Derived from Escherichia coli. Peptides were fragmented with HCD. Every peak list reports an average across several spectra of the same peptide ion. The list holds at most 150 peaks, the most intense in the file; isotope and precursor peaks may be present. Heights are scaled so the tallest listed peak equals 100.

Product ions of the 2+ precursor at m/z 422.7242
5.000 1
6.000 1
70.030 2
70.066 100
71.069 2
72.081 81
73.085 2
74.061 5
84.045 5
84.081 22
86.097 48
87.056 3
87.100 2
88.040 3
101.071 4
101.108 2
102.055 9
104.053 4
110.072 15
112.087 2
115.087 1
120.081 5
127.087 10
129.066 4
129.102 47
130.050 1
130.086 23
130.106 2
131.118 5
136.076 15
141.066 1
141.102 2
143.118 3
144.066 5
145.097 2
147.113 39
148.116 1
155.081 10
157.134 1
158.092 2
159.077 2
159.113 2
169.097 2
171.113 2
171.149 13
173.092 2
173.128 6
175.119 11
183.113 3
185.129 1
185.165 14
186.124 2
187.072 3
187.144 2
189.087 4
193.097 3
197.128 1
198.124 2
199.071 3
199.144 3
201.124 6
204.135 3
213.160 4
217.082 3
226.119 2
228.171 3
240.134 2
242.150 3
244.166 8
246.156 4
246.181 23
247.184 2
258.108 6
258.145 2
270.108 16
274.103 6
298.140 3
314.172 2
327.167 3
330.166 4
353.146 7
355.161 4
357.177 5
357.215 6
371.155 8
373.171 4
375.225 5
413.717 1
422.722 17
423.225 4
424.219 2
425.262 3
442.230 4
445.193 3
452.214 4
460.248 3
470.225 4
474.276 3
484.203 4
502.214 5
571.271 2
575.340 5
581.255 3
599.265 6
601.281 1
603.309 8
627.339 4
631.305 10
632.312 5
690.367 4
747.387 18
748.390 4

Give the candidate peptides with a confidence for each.
PGDTVEVK (very strong)

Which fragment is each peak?
* 70.066 = imm P
* 71.069 = imm P M+1
* 72.081 = imm V
* 73.085 = imm V M+1
* 74.061 = imm T
* 84.045 = imm E-H2O
* 84.081 = imm K-NH3
* 88.040 = imm D
* 101.108 = imm K
* 102.055 = imm E
* 127.087 = a2+
* 129.102 = y1-H2O+
* 130.086 = y1-NH3+
* 130.106 = y1-H2O+ M+1
* 147.113 = y1+
* 148.116 = y1+ M+1
* 155.081 = b2+
* 173.128 = int. TV-CO
* 183.113 = int. TV-H2O
* 189.087 = int. DT-CO
* 199.071 = int. DT-H2O
* 201.124 = int. TV
* 217.082 = int. DT
* 228.171 = y2-H2O+
* 246.181 = y2+
* 247.184 = y2+ M+1
* 270.108 = b3+
* 274.103 = int. GDT
* 330.166 = int. TVE
* 353.146 = b4-H2O+
* 357.215 = y3-H2O+
* 371.155 = b4+
* 373.171 = int. GDTV
* 375.225 = y3+
* 413.717 = precursor-H2O++
* 422.722 = precursor++
* 423.225 = precursor++ M+1
* 442.230 = a5+
* 445.193 = int. DTVE
* 452.214 = b5-H2O+
* 470.225 = b5+
* 571.271 = a6+
* 575.340 = y5+
* 581.255 = b6-H2O+
* 599.265 = b6+
* 690.367 = y6+
* 747.387 = y7+
* 748.390 = y7+ M+1

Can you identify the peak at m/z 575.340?
The annotation at m/z 575.340 is y5+, which stands for the last 5 residues (TVEVK), charge 1+.